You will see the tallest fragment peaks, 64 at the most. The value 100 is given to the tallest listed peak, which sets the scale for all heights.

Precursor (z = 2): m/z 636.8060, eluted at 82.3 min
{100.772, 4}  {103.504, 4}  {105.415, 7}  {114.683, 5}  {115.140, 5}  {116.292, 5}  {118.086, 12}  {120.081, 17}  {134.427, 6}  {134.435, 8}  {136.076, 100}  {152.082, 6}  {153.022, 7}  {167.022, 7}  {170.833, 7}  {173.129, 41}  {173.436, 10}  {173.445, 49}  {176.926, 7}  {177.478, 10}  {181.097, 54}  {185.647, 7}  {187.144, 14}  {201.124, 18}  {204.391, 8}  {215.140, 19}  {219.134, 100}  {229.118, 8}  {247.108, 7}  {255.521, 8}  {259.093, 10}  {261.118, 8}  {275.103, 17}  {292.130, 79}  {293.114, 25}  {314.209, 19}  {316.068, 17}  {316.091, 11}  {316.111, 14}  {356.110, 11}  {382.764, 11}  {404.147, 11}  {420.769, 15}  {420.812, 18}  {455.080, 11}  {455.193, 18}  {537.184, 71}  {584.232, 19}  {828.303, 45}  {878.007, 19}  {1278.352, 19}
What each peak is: {"118.086": "y1", "219.134": "y2", "292.130": "b2", "455.193": "b3", "584.232": "b4", "828.303": "b6", "201.124": "y2-H2O", "314.209": "y3-H2O", "275.103": "b2-NH3", "187.144": "internal LT-CO", "215.140": "internal LT", "229.118": "internal DI", "259.093": "internal EE", "293.114": "internal YE", "537.184": "internal YEED", "136.076": "Imm-Y"}
Proposed sequence: YQYEEDILTV
Estimated confidence: 0.99
PTMs: none
Backbone bonds with an ion: 6 of 9
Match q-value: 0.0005
Protein match: Centrosomal protein of 152 kDa (CEP152, O94986)
Protein positions: 1040-1049
Protein's organism: Homo sapiens
Precursor neutral mass: 1271.597 Da
Residues whose order the peaks leave open: Y1-Q2, E5-D6

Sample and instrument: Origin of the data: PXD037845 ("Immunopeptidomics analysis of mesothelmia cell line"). Taxonomy: Homo sapiens. Undigested sample; no protease applied. The peptides were measured on Orbitrap Fusion.